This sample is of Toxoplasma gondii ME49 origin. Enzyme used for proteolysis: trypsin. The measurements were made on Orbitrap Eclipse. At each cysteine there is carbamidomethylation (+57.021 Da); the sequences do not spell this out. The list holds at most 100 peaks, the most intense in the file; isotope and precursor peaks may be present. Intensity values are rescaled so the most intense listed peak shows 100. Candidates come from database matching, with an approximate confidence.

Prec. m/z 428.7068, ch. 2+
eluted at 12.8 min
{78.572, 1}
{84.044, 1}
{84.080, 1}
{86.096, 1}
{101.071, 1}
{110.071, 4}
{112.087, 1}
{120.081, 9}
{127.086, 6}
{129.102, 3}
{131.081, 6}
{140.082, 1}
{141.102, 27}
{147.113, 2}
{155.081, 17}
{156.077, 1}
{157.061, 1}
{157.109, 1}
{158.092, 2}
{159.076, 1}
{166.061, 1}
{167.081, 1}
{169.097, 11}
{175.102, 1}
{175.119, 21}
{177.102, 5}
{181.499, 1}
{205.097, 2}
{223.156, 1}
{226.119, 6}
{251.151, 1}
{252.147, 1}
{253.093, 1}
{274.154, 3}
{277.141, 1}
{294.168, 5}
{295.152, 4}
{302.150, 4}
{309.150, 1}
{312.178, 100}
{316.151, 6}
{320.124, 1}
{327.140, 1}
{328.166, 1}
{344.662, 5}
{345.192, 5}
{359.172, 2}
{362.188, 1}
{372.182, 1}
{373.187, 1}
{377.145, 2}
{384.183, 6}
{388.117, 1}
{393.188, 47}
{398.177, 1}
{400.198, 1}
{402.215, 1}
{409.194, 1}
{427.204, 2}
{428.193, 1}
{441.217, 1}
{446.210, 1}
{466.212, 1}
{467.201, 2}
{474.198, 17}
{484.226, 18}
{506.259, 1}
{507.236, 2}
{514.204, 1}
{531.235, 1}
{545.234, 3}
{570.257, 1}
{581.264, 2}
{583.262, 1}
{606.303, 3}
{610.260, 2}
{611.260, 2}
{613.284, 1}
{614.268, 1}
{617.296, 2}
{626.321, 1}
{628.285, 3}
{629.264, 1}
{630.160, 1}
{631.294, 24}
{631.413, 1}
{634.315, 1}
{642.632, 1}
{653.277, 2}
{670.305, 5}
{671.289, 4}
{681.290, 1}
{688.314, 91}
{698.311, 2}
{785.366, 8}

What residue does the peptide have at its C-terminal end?
Arginine, symbol R.

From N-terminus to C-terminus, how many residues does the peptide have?
A total of 8 residues.

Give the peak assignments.
175.119 y1 +R; 312.178 y2 +H; 484.226 y4 +GD; 631.294 y5 +F; 316.151 y5^2; 688.314 y6 +G; 344.662 y6^2; 785.366 y7 +P; 393.188 y7^2; 169.097 b2 +AP; 226.119 b3 +G; 545.234 b6 +FGD; 157.109 y1-H2O; 158.092 y1-NH3; 294.168 y2-H2O; 295.152 y2-NH3; 409.194 y3-H2O; 466.212 y4-H2O; 467.201 y4-NH3; 613.284 y5-H2O; 614.268 y5-NH3; 670.305 y6-H2O; 671.289 y6-NH3; 384.183 y7-H2O^2; 141.102 a2; 127.086 internal-PG-CO; 155.081 internal-PG; 177.102 internal-GF-CO; 205.097 internal-GF; 253.093 internal-DH; 302.150 internal-PGF; 320.124 internal-FGD; 359.172 internal-PGFG; 377.145 internal-GFGD; 474.198 internal-PGFGD; 611.260 internal-PGFGDH; 110.071 immonium H; 112.087 immonium R-NH3; 120.081 immonium F

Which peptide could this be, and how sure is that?
APGFGDHR - 99%

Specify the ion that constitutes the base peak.
The signal at m/z 312.178 is annotated y2: the last 2 residues (HR), charge 1+.

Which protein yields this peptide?
Heat shock protein HSP60 (HSP60, A0A125YNH2), residues 300 to 307.